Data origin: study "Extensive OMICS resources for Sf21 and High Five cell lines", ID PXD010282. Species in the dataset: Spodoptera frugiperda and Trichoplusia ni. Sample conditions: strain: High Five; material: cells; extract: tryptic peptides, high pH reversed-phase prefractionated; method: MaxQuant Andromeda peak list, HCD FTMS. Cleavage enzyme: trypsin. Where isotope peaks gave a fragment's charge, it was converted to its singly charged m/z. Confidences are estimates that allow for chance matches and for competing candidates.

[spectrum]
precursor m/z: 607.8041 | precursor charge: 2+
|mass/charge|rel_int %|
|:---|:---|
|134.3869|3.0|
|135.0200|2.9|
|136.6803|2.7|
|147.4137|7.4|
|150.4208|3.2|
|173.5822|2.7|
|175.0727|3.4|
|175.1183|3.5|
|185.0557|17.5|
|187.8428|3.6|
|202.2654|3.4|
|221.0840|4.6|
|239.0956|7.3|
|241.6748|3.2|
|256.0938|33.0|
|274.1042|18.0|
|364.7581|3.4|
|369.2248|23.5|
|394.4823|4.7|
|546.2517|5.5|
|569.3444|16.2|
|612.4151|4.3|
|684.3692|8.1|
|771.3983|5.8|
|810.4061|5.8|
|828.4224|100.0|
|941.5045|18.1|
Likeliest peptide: DSALGSDSLPPR [99%]
Chemical formula: C50H83N15O20; Theoretical neutral mass: 1213.5939 Da; Precursor mass error: -0.2 ppm; Matched intensity: 80%; Protein match: Spectrin beta chain, non-erythrocytic 1 isoform X1 (LOC113507246, A0A7E5WZP3); Position in protein: 3350-3361
Interpreted peaks:
175.0727	a2
175.1183	y1
185.0557	b2-H2O
256.0938	b3-H2O
274.1042	b3
369.2248	y3
569.3444	y5
684.3692	y6
771.3983	y7
810.4061	y8-H2O
828.4224	y8
941.5045	y9